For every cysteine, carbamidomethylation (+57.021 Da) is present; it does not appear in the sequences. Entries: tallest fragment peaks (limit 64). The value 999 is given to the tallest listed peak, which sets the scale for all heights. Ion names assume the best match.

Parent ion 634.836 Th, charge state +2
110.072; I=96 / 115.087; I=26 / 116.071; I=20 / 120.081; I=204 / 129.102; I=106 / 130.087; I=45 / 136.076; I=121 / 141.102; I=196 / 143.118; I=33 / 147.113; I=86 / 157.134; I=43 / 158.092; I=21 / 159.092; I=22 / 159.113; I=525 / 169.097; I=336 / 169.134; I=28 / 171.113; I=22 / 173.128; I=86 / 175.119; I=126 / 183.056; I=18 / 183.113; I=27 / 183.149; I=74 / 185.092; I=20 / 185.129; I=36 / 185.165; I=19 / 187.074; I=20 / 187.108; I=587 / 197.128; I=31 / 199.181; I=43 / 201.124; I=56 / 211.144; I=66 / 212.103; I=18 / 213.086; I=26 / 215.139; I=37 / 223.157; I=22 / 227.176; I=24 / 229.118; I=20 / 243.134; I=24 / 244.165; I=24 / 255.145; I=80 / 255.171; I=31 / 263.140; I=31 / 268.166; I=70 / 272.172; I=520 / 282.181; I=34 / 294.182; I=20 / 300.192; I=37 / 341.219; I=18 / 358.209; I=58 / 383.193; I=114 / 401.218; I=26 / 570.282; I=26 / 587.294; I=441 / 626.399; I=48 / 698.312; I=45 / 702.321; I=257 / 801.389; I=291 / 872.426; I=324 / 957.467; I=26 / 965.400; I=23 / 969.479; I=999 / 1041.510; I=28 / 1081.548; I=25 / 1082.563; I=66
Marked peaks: 143.118 internal-AV-CO | 158.092 y1-NH3 | 159.092 Imm-W | 159.113 a2 | 169.097 b2-H2O | 171.113 internal-AV | 175.119 y1 | 183.149 internal-LP-CO | 187.108 b2 | 211.144 internal-LP | 255.145 y2-NH3 | 268.166 internal-PAV | 272.172 y2 | 282.181 b3-H2O | 300.192 b3 | 383.193 internal-PAVD | 401.218 y3 | 587.294 y4 | 698.312 internal-PAVDWE | 702.321 y5 | 801.389 y6 | 872.426 y7 | 969.479 y8 | 1082.563 y9
Shortlist:
- SVLPAVDWEPR, 99%
Modifications: none | Molecular formula: C58H89N15O17 | Calculated monoisotopic mass: 1267.6561 Da | Share of listed intensity explained: 73% | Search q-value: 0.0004

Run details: Species listed for the study: Spodoptera frugiperda and Trichoplusia ni. Digestion: trypsin. Charge deconvolution was applied to those fragments whose charge was readable.